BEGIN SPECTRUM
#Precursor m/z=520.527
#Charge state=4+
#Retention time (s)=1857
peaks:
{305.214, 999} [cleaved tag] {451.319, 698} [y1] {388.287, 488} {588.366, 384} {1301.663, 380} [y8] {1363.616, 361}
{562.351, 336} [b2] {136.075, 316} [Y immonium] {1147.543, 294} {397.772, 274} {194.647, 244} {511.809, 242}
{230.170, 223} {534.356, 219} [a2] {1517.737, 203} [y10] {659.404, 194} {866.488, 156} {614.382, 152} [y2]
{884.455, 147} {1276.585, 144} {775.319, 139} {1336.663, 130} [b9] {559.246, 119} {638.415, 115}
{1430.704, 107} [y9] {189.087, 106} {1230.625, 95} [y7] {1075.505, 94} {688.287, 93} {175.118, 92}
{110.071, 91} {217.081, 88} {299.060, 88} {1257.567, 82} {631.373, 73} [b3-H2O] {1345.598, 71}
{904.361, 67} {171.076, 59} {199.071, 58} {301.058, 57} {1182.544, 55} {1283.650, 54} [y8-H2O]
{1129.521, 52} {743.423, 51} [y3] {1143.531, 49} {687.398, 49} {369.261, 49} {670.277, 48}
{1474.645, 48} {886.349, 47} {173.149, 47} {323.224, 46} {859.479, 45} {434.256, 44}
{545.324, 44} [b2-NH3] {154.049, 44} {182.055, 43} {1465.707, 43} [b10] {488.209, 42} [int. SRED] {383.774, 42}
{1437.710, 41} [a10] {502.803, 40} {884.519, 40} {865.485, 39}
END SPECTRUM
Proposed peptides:
- (+304.21)-KESEASREDEYK(+304.21) (prob. 70%)
- K(+304.21)ESEASREDEYK(+304.21) (prob. 20%)
Protein match: Protein phosphatase 1 regulatory subunit 12A (Ppp1r12a, Q9DBR7); Position in protein: 742-753

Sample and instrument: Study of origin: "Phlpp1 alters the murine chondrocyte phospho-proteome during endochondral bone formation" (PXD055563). Source species: Mus musculus. The study asks whether the phosphatases Phlpp1 and Phlpp2 regulate endochondral ossification and how their loss changes chondrocyte signaling. Chondrocytes from wild type, Phlpp1-/-, Phlpp2-/- and Phlpp1/2 double knockout mice were profiled by TMTpro-multiplexed total and phospho-proteomics, alongside transcriptomics. Experimental condition: material: chondrocytes; extract: total protein (unenriched); fraction: 11. Digestion enzyme: trypsin. The peptides were measured on Orbitrap Fusion Lumos.